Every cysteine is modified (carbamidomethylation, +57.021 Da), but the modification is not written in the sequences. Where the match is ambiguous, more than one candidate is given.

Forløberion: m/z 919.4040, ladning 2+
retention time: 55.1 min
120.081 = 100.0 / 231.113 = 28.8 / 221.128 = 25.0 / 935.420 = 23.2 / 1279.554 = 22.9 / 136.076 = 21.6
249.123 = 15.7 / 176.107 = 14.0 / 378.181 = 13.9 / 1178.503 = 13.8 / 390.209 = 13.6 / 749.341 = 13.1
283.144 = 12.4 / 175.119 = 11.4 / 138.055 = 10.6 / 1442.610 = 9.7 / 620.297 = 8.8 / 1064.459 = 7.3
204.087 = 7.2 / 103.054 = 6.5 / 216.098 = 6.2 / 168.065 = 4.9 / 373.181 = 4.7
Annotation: 175.119 y1 | 390.209 y3 | 620.297 y5 | 749.341 y6 | 935.420 y7 | 1064.459 y8 | 1178.503 y9 | 1279.554 y10 | 1442.610 y11 | 249.123 b2 | 373.181 y3-NH3 | 231.113 b2-H2O | 378.181 b3-H2O | 221.128 a2 | 216.098 internal-TN | 120.081 immonium F | 136.076 immonium Y
Ranked matches:
#1 FTFYTNEWETESQR (prob. 99%)
Modifications: none; Theoretical neutral mass: 1836.7955 Da; Intensity explained: 86%; From protein: Plasma kallikrein (Klkb1, P26262); Location: 240-253; Neutral mass: 1836.793 Da; Specificity: one end was not made by the enzyme; Order not fixed by the main ion series: F1-T2, T10-E11, S12-Q13

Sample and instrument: Derived from Mus musculus. Proteins were proteolysed with trypsin. Note that the instrument was Q Exactive.